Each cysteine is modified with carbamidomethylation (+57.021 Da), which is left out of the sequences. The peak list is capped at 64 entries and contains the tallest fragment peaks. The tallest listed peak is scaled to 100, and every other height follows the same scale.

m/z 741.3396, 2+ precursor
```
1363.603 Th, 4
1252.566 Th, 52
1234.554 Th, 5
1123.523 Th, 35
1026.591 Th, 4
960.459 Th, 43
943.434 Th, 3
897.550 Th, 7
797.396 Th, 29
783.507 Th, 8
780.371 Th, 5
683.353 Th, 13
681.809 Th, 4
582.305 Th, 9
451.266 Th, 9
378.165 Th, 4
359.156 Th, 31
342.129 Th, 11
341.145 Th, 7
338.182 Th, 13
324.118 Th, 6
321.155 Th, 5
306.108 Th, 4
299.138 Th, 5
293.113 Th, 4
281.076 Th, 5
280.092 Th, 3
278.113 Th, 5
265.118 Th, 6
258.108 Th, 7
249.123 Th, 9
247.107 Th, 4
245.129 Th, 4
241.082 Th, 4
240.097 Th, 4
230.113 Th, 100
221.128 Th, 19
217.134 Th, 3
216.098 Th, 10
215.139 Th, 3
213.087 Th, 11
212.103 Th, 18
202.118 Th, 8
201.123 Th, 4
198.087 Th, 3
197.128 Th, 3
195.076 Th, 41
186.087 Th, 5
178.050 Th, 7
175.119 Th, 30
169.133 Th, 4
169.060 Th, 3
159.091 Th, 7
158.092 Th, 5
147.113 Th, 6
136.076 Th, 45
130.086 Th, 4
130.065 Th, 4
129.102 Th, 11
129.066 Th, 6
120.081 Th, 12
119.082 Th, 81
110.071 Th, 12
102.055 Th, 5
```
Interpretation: TQEYYNTMLYR
ID confidence: almost certain
Mods: none; Error: -0.7 ppm; Backbone bonds with an ion: 9 of 10; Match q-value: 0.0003; Measured neutral mass: 1480.665 Da
Fragment assignments: E immonium (102.055) | Y immonium (136.076) | y1-NH3 (158.092) | y1 (175.119) | int. NT-H2O (198.087) | a2 (202.118) | b2-H2O (212.103) | b2-NH3 (213.087) | int. NT (216.098) | b2 (230.113) | int. QE-H2O (240.097) | int. QE (258.108) | int. EY-CO (265.118) | int. YN (278.113) | int. EY (293.113) | y2-NH3 (321.155) | y2 (338.182) | b3-H2O (341.145) | b3-NH3 (342.129) | b3 (359.156) | y3 (451.266) | y4 (582.305) | y10-H2O^2+ (681.809) | y5 (683.353) | y6-NH3 (780.371) | y6 (797.396) | y7-NH3 (943.434) | y7 (960.459) | y8 (1123.523) | y9-H2O (1234.554) | y9 (1252.566) | y10-NH3 (1363.603)

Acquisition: For digestion, trypsin was used. Instrument and fragmentation method: Q Exactive, HCD.